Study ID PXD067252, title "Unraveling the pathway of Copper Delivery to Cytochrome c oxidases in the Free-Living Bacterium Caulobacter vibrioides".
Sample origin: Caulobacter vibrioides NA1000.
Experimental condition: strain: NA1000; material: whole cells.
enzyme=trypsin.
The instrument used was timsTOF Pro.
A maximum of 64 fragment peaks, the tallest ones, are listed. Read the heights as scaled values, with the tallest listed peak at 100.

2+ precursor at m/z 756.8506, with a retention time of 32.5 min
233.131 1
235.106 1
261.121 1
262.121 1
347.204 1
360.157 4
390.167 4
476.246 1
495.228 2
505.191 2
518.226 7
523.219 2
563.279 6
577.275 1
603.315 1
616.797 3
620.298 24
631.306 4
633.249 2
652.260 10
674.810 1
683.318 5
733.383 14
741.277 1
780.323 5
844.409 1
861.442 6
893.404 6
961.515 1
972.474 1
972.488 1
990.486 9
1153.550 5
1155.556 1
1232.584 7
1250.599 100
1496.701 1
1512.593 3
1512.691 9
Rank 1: FDPYEQLGSETAR
How sure: very high, 99%
Theoretical neutral mass: 1511.6892 Da
Mass error: -1.7 ppm
Intensity explained: 95%
Cleavages seen: 10 of 12
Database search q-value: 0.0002
Protein's organism: Caulobacter vibrioides
Residues whose order the peaks leave open: T11-R13
Identified fragments:
233.131 1 int. PY-CO
235.106 1 a2+
261.121 1 int. PY
262.121 1 ?
347.204 1 y3+
360.157 4 b3+
390.167 4 int. PYE
476.246 1 y4+
495.228 2 a4+
505.191 2 int. DPYE
518.226 7 int. PYEQ
523.219 2 b4+
563.279 6 y5+
577.275 1 y10++
603.315 1 ?
616.797 3 y11-H2O++
620.298 24 y6+
631.306 4 int. PYEQL
633.249 2 ?
652.260 10 b5+
674.810 1 y12-NH3++
683.318 5 y12++
733.383 14 y7+
741.277 1 ?
780.323 5 b6+
844.409 1 y8-NH3+
861.442 6 y8+
893.404 6 b7+
961.515 1 ?
972.474 1 y9-H2O+
972.488 1 ?
990.486 9 y9+
1153.550 5 y10+
1155.556 1 ?
1232.584 7 y11-H2O+
1250.599 100 y11+
1496.701 1 ?
1512.593 3 ?
1512.691 9 prec+